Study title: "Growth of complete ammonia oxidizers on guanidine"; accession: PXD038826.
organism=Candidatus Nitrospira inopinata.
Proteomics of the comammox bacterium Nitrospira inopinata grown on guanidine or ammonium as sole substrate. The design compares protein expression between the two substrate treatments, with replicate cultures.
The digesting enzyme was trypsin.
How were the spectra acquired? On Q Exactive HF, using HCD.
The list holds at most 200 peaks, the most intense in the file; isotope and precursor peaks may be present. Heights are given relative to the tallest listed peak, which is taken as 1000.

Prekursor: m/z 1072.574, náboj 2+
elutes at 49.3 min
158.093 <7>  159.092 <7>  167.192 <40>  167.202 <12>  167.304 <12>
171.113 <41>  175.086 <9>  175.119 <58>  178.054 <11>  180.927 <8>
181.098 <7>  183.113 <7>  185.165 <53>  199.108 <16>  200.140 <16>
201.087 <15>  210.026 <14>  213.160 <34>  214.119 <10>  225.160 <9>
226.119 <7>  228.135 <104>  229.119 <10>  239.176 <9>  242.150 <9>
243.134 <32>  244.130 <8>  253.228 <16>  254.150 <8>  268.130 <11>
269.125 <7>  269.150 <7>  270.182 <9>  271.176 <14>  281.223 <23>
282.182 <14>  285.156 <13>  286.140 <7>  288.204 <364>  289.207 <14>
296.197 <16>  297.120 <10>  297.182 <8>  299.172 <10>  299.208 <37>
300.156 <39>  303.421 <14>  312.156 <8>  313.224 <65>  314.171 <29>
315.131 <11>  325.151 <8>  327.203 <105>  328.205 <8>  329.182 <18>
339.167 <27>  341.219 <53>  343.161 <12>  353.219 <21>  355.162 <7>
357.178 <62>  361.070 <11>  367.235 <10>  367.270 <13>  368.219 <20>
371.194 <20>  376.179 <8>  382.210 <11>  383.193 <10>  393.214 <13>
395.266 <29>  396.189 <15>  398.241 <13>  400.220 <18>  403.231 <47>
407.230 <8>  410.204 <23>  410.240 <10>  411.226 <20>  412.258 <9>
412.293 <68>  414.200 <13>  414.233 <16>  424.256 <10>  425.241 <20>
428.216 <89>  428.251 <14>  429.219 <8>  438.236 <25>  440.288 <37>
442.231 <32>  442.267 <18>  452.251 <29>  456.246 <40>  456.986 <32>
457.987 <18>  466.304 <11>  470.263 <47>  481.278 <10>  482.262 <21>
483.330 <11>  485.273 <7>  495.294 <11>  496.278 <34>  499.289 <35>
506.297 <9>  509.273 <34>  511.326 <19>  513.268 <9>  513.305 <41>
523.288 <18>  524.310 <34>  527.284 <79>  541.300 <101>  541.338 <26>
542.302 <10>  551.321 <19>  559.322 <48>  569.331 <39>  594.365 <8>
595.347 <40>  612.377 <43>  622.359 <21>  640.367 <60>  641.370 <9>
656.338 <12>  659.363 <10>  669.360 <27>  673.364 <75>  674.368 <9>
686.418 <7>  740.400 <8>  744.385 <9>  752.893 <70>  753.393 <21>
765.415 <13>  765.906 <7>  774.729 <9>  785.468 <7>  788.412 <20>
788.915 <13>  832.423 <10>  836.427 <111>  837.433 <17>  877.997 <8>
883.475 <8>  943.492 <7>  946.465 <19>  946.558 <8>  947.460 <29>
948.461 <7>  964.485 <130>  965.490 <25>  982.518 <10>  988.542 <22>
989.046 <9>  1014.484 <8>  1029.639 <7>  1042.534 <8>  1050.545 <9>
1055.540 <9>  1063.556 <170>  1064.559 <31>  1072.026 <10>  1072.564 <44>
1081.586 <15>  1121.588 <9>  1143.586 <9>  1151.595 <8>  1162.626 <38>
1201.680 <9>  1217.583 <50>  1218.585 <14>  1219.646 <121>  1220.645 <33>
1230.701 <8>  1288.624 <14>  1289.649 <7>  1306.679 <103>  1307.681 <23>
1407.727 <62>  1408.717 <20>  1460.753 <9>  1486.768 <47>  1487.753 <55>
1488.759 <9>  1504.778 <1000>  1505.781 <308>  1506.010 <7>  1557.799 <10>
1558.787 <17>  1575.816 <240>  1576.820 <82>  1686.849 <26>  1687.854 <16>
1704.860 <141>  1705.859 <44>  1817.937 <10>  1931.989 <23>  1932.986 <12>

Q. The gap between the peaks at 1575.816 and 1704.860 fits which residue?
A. Subtraction gives 129.044, which matches the residue mass of glutamate (E) (129.043).

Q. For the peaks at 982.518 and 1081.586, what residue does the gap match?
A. The gap equals 99.068 and corresponds to valine (V), which has a residue mass of 99.068.

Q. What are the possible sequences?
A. VLGGLEAPTSGVVQYNGVDLR
ID confidence: 99%

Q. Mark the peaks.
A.
ion	m/z
y(1)-NH3	158.09
internal LG	171.11
y(1)	175.12
internal PT-H2O	181.10
a(2)	185.17
internal PT	199.11
internal VQ-CO	200.14
internal EA	201.09
b(2)	213.16
internal SGV-H2O	226.12
internal VQ	228.14
internal DL	229.12
internal LE	243.13
internal SGV	244.13
internal PTS-H2O	268.13
b(3)	270.18
y(2)-NH3	271.18
internal PTS	286.14
y(2)	288.20
y(2) iso1	289.21
a(4)	299.21
internal GLE	300.16
internal LEA	314.17
b(4)	327.20
b(4) iso1	328.21
internal LGGL	341.22
internal PTSG	343.16
internal GGLE	357.18
internal GLEA	371.19
y(3)	403.23
internal LEAP	411.23
a(5)	412.29
b(5)	440.29
internal PTSGV	442.23
y(4)-NH3	485.27
internal PTSGVV	541.30
a(6)	541.34
internal PTSGVV iso1	542.30
b(6)-H2O	551.32
y(5)	559.32
b(6)	569.33
a(7)	612.38
b(7)-H2O	622.36
b(7)	640.37
b(7) iso1	641.37
y(6)-NH3	656.34
y(6)	673.36
y(6) iso1	674.37
y(14)-NH3++	744.39
y(14)++	752.89
y(14)++ iso1	753.39
y(15)++	788.41
y(15)++ iso1	788.92
y(7)	836.43
y(7) iso1	837.43
y(8)-NH3	947.46
y(8)-NH3 iso1	948.46
y(8)	964.49
y(8) iso1	965.49
b(11)	982.52
y(9)	1063.56
y(9) iso1	1064.56
b(12)	1081.59
y(10)	1162.63
y(11)	1219.65
y(11) iso1	1220.65
y(12)-NH3	1289.65
y(12)	1306.68
y(12) iso1	1307.68
y(13)	1407.73
y(14)-H2O	1486.77
y(14)-NH3	1487.75
y(14)-NH3 iso1	1488.76
y(14)	1504.78
y(14) iso1	1505.78
y(15)-H2O	1557.80
y(15)-NH3	1558.79
y(15)	1575.82
y(15) iso1	1576.82
y(16)-H2O	1686.85
y(16)-H2O iso1	1687.85
y(16)	1704.86
y(16) iso1	1705.86
y(17)	1817.94
y(19)	1931.99
y(19) iso1	1932.99

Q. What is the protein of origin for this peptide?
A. Putative ABC-type transport system, ATPase and permease component (NITINOP_0489, A0A0S4KQ57), residues 390 to 410.

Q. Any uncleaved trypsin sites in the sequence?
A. Count: 0.

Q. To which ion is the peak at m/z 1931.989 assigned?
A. For m/z 1931.989, the assignment is y(19): the last 19 residues (GGLEAPTSGVVQYNGVDLR), charge 1+.

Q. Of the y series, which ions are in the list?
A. y1, y2, y3, y5, y6, y7, y8, y9, y10, y11, y12, y13, y14, y15, y16, y17 and y19.